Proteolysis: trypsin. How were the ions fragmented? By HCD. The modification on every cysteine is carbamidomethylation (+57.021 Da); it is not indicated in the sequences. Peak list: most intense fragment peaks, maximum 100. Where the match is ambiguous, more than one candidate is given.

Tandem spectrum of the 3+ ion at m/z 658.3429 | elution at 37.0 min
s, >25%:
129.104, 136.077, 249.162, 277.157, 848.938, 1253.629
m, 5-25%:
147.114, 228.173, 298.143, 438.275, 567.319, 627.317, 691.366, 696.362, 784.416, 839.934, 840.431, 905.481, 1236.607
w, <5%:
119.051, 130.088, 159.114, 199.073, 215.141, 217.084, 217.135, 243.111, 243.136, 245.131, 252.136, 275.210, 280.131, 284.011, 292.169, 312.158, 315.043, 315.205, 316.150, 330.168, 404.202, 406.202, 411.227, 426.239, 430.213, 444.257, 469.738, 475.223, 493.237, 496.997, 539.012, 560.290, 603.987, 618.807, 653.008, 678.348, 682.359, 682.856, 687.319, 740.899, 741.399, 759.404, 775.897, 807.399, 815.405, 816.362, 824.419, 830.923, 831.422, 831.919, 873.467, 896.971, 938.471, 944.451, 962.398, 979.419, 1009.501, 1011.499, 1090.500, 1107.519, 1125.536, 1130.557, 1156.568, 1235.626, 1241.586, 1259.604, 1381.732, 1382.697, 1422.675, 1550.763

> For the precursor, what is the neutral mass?
That works out to 1972.007 Da: (m/z − 1.00728) × 3.

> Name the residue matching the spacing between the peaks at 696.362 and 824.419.
Gap of 128.057 observed, consistent with residue mass 128.059 for glutamine (Q).

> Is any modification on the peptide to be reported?
No, nothing to report.

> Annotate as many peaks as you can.
y1 +K at 147.114; y2 +K at 275.210; y3 +Y at 438.275; y4 +E at 567.319; y5 +E at 696.362; y6 +Q at 824.419; y7 +N at 938.471; y7 2+ at 469.738; y8 +A at 1009.501; y9 +F at 1156.568; y10 +P at 1253.629; y10 2+ at 627.317; y11 +K at 1381.732; y11 2+ at 691.366; y12 2+ +V at 740.899; y13 2+ +S at 784.416; y14 2+ +E at 848.938; y15 2+ +L at 905.481; y15 3+ at 603.987; b2 +YL at 277.157; b3 +E at 406.202; b4 +S at 493.237; y1-H2O at 129.104; y1-NH3 at 130.088; y5-H2O at 678.348; y6-NH3 at 807.399; y6-NH3 2+ at 404.202; y10-H2O at 1235.626; y10-NH3 at 1236.607; y10-NH3 2+ at 618.807; y11-H2O 2+ at 682.359; y11-NH3 2+ at 682.856; y13-NH3 2+ at 775.897; y14-H2O 2+ at 839.934; y14-NH3 2+ at 840.431; y15-NH3 2+ at 896.971; b4-H2O at 475.223; a2 at 249.162; int(ES-H2O) at 199.073; int(LE-CO) at 215.141; int(ES) at 217.084; int(PF-CO) at 217.135; int(VK) at 228.173; int(NQ) at 243.111; int(LE) at 243.136; int(PF) at 245.131; int(YK) at 292.169; int(LES-H2O) at 312.158; int(SVK) at 315.205; int(LES) at 330.168; int(PFAN) at 430.213; int(PFANQE) at 687.319; Y immonium at 136.077; y12 2+ M+1 at 741.399

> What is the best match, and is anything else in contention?
YLESVKPFANQEEYKK 99%